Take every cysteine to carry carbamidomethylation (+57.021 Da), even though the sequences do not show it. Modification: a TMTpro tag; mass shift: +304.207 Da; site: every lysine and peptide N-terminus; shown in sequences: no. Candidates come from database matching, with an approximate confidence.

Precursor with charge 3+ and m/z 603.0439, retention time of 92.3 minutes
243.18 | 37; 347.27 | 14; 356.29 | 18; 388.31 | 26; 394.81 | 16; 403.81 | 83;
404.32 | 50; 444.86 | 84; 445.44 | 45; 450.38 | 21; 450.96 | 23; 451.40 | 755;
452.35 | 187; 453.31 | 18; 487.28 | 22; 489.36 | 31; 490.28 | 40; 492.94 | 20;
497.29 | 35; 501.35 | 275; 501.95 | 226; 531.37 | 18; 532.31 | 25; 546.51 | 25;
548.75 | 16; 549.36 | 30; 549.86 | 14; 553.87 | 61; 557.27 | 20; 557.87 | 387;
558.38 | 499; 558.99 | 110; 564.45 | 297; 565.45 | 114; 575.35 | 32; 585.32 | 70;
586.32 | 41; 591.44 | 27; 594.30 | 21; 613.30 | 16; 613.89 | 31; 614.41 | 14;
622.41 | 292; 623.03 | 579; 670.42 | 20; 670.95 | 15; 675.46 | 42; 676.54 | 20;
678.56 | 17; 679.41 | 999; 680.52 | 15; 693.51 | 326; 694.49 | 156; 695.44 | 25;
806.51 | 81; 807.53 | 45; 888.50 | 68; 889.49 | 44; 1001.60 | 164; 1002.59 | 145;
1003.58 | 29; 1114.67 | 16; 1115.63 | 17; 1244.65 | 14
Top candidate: LLADNGLIELK
Chance of being right: 99%
Modifications: only the fixed ones | Precursor mass error: -0.7 ppm | Backbone bonds with an ion: 6 of 10 | Protein: Lipoprotein (KY5_1344c, A0A291Q426) | Measured neutral mass: 1806.110 Da
Assignments:
403.81: y4++
444.86: b6++
451.40: y1
452.35: y1 isotope
501.35: b7++
531.37: b2
557.87: b8++
564.45: y2
565.45: y2 isotope
622.41: b9++
675.46: y3-H2O
676.54: y3-H2O isotope
693.51: y3
694.49: y3 isotope
806.51: y4
807.53: y4 isotope
888.50: b6
889.49: b6 isotope
1001.60: b7
1114.67: b8

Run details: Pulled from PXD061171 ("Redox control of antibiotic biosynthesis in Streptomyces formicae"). Material from Streptomyces formicae was analysed. The sample: material: whole-cell biomass; medium: SFM agar; time: 5 days growth. Proteins were subjected to digestion with trypsin. Spectra from Orbitrap Eclipse, fragmentation method CID. Expect fragment mass errors of up to 0.5 m/z.